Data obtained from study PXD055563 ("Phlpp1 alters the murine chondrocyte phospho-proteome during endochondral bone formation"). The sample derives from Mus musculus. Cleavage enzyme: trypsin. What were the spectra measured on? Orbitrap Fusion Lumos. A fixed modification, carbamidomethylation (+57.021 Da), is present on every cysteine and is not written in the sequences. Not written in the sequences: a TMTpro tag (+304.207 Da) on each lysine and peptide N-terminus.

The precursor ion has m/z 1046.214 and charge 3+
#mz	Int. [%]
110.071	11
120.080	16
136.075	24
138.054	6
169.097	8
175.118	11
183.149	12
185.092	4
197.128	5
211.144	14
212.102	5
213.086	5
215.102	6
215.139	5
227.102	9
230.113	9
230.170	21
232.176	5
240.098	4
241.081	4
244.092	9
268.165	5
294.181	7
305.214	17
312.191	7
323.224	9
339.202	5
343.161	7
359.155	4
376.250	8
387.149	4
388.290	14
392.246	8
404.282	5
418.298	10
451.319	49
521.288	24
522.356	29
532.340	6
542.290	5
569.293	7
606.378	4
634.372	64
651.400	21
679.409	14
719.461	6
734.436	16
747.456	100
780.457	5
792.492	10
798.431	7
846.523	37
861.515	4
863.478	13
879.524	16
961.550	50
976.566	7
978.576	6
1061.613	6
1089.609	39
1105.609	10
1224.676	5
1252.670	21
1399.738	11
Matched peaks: 451.319 y(1), 522.356 y(2), 651.400 y(3), 798.431 y(4), 392.246 b(1), 521.288 b(2), 634.372 b(3), 747.456 b(4), 846.523 b(5), 961.550 b(6), 1089.609 b(7), 1252.670 b(8), 1399.738 b(9), 734.436 y(4)-CH4SO, 863.478 y(5)-CH4SO, 976.566 y(6)-CH4SO, 1105.609 y(7)-CH4SO, 606.378 a(3), 719.461 a(4), 1061.613 a(7), 1224.676 a(8), 183.149 int(PL-CO), 197.128 int(LT-H2O), 211.144 int(PL), 212.102 int(TQ-H2O), 215.102 int(VD), 215.139 int(LT), 230.113 int(TQ), 244.092 int(DQ), 294.181 int(PLT-H2O), 312.191 int(PLT), 343.161 int(VDQ), 359.155 int(TQE), 387.149 int(QEE), 569.293 int(PLTQE), 120.080 immonium F, 136.075 immonium Y, 305.214 whole tag
Sequences that fit:
  SELLVDQYFPLTQEELEM(ox)EAK, 99%
Mods: oxidation on M18
Molecular formula: C128[13C]14H224N26[15N]4O46S
Explained intensity: 76%
Bond coverage: 13 of 20
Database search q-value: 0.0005
From protein: Perilipin-2 (Plin2, P43883)
Protein positions: 181-201
Stretches of unproven order: P10-E17